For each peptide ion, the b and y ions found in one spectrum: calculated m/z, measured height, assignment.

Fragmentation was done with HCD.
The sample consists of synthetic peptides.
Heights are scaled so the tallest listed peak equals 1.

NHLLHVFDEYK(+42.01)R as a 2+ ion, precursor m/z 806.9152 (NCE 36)
175.119/0.210 [y_1]
252.109/1.000 [b_2]
345.224/0.030 [y_2]
365.193/0.640 [b_3]
478.277/0.100 [b_4]
508.288/0.130 [y_3]
568.280/0.030 [y_8++]
637.330/0.390 [y_4]
752.357/0.050 [y_5]
899.426/0.370 [y_6]
998.494/0.380 [y_7]
1135.553/0.530 [y_8]
1248.637/0.470 [y_9]
1361.721/0.190 [y_10]

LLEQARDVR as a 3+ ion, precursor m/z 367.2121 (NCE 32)
175.119/0.170 [y_1]
227.175/0.020 [b_2]
274.187/1.000 [y_2]
308.680/0.020 [y_5++]
372.709/0.060 [y_6++]
389.214/0.030 [y_3]
437.230/0.230 [y_7++]
493.773/0.240 [y_8++]

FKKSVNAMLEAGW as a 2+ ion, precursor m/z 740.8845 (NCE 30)
205.097/0.900 [y_1]
262.119/1.000 [y_2]
276.171/0.150 [b_2]
333.156/0.300 [y_3]
404.266/0.040 [b_3]
453.747/0.090 [b_8++]
462.198/0.130 [y_4]
491.298/0.030 [b_4]
510.289/0.160 [b_9++]
574.810/0.320 [b_10++]
590.366/0.100 [b_5]
610.329/0.290 [b_11++]
638.840/0.210 [b_12++]
704.409/0.070 [b_6]
706.323/0.040 [y_6]
775.446/0.190 [b_7]
891.403/0.020 [y_8]
906.487/0.250 [b_8]
1019.571/0.240 [b_9]
1148.613/0.350 [b_10]
1205.598/0.080 [y_11]
1219.650/0.300 [b_11]
1276.672/0.220 [b_12]

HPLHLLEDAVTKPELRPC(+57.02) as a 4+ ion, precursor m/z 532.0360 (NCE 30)
235.119/0.070 [b_2]
243.135/0.240 [b_4++]
276.101/0.060 [y_2]
299.677/0.300 [b_5++]
348.203/0.090 [b_3]
356.219/0.140 [b_6++]
386.195/0.510 [y_6++]
420.740/0.120 [b_7++]
450.242/0.100 [y_7++]
478.253/0.310 [b_8++]
485.262/0.430 [b_4]
500.766/0.070 [y_8++]
513.772/0.460 [b_9++]
545.286/0.220 [y_4]
547.627/0.040 [y_14+++]
550.300/0.120 [y_9++]
563.306/0.040 [b_10++]
585.819/0.240 [y_10++]
593.314/0.140 [y_15+++]
598.346/0.220 [b_5]
613.830/0.050 [b_11++]
643.332/0.390 [y_11++]
663.359/0.420 [y_17+++]
674.329/0.120 [y_5]
707.853/0.720 [y_12++]
764.395/0.460 [y_13++]
771.382/1.000 [y_6]
820.937/0.100 [y_14++]
889.467/0.110 [y_15++]
899.477/0.090 [y_7]
1000.524/0.130 [y_8]
1026.537/0.110 [b_9]
1125.605/0.050 [b_10]

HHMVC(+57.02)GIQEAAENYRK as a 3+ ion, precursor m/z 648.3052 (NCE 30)
147.113/0.267 [y_1]
275.125/0.467 [b_2]
361.647/0.067 [b_6++]
390.704/0.133 [y_6++]
418.189/0.067 [b_7++]
482.218/0.333 [b_8++]
505.234/0.133 [b_4]
546.739/0.400 [b_9++]
554.773/0.133 [y_9++]
580.320/0.267 [y_4]
582.258/0.067 [b_10++]
709.363/0.600 [y_5]
722.286/0.667 [b_6]
769.375/0.067 [y_13++]
780.400/0.667 [y_6]
834.895/0.667 [y_14++]
835.370/1.000 [b_7]
851.437/0.533 [y_7]
903.425/0.067 [y_15++]
963.429/0.133 [b_8]
980.480/0.400 [y_8]
1108.538/0.333 [y_9]

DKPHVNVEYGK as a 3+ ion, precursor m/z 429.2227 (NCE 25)
147.113/0.052 [y_1]
204.134/0.062 [y_2]
239.624/0.062 [b_4++]
244.129/0.041 [b_2]
289.158/0.062 [b_5++]
346.180/0.113 [b_6++]
355.179/0.010 [y_6++]
367.198/0.155 [y_3]
395.714/0.041 [b_7++]
404.714/0.041 [y_7++]
460.235/0.082 [b_8++]
473.243/0.144 [y_8++]
478.241/0.299 [b_4]
496.240/0.113 [y_4]
521.769/1.000 [y_9++]
541.767/0.031 [b_9++]
570.278/0.021 [b_10++]
577.309/0.031 [b_5]
585.817/0.021 [y_10++]
595.309/0.124 [y_5]
691.352/0.021 [b_6]
709.352/0.258 [y_6]
790.421/0.021 [b_7]
808.420/0.113 [y_7]
919.463/0.041 [b_8]
945.479/0.021 [y_8]

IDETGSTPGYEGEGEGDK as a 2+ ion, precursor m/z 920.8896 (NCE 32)
147.113/0.030 [y_1]
229.118/0.180 [b_2]
262.140/0.020 [y_2]
319.161/0.090 [y_3]
358.161/0.090 [b_3]
448.204/0.030 [y_4]
459.209/0.030 [b_4]
505.225/0.190 [y_5]
516.230/0.030 [b_5]
569.238/0.070 [y_11++]
603.262/0.010 [b_6]
619.762/0.020 [y_12++]
634.268/0.060 [y_6]
691.289/0.250 [y_7]
820.332/0.140 [y_8]
983.395/0.090 [y_9]
1040.417/0.120 [y_10]
1137.469/1.000 [y_11]
1238.517/0.110 [y_12]
1325.549/0.060 [y_13]
1382.571/0.110 [y_14]
1483.618/0.050 [y_15]
1727.688/0.020 [y_17]